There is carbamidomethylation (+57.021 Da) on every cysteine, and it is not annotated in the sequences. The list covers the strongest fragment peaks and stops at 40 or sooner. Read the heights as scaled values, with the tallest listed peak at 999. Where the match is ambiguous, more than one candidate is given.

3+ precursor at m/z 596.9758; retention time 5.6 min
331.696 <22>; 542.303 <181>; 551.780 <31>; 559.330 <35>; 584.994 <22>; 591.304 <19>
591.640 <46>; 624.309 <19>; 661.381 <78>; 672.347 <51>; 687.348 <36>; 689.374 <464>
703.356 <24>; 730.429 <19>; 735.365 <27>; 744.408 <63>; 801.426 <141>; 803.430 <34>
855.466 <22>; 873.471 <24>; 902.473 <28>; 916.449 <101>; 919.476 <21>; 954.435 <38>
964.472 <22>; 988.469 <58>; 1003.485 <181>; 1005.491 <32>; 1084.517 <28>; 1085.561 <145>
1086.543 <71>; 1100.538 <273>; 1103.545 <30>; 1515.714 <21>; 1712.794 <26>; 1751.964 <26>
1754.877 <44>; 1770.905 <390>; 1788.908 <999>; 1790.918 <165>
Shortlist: unassigned

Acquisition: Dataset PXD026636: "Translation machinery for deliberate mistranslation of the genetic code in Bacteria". The specimen is from Escherichia coli. The sample: material: affinity-purified GFP-mCherry reporter protein; extract: trypsin and chymotrypsin digest. Digestion enzyme: trypsin. Instrument for these spectra: timsTOF Pro.